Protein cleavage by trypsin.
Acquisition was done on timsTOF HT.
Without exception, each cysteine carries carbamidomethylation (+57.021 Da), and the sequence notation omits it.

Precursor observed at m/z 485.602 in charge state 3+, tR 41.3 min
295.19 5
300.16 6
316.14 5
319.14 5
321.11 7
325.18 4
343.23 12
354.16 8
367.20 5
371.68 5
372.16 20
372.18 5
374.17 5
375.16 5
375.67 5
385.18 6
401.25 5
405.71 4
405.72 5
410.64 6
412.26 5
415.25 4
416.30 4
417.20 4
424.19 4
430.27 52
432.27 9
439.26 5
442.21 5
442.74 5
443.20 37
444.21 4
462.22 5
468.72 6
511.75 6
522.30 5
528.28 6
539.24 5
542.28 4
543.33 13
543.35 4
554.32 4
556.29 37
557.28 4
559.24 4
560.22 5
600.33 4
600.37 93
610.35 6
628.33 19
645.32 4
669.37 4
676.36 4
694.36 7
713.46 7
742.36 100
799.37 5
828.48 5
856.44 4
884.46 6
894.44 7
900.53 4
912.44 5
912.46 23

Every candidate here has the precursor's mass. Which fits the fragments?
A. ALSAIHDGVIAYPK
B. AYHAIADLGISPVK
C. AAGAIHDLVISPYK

It's B: AYHAIADLGISPVK.

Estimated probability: 99%
Marked peaks:
343.23,y3
354.16,b3-H2O
371.68,b7^2
372.16,b3
412.26,y4-H2O
430.27,y4
443.20,b4
543.35,y5
556.29,b5
600.37,y6
713.46,y7
742.36,b7
828.48,y8
884.46,a9
894.44,b9-H2O
912.46,b9